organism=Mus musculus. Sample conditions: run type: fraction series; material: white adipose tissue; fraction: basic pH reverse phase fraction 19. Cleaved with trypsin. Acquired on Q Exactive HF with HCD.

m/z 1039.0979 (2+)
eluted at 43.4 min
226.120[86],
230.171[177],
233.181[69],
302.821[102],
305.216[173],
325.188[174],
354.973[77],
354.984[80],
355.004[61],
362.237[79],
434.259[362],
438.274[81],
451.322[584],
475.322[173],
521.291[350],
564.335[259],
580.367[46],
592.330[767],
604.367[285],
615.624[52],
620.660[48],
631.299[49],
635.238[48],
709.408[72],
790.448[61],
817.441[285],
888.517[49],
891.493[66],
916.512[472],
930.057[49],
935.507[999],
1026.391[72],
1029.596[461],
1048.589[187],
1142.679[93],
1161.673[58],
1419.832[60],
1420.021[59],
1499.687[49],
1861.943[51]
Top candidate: (+304.21)-ESAPQVLLPEEEK(+304.21)
Estimated probability: 99%
Formula: C80[13C]14H155N17[15N]4O30 | Theoretical neutral mass: 2076.1600 Da | Precursor mass error: +10.2 ppm | Explained intensity: 76% | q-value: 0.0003 | Protein match: Rho guanine nucleotide exchange factor 7 (Arhgef7, Q9ES28) | Residues: 775-787 | Taxon: Mus musculus | Measured neutral mass: 2076.181 Da | Residues the ladder does not order: P4-Q5, P9-E10
Assigned peaks:
226.120,internal-PQ
305.216,whole tag
325.188,internal-PQV
434.259,b1
438.274,internal-PQVL
451.322,y1
521.291,b2
564.335,a3
580.367,y2
592.330,b3
709.408,y3
817.441,b5
888.517,a6
916.512,b6
935.507,y5
1029.596,b7
1048.589,y6
1142.679,b8
1161.673,y7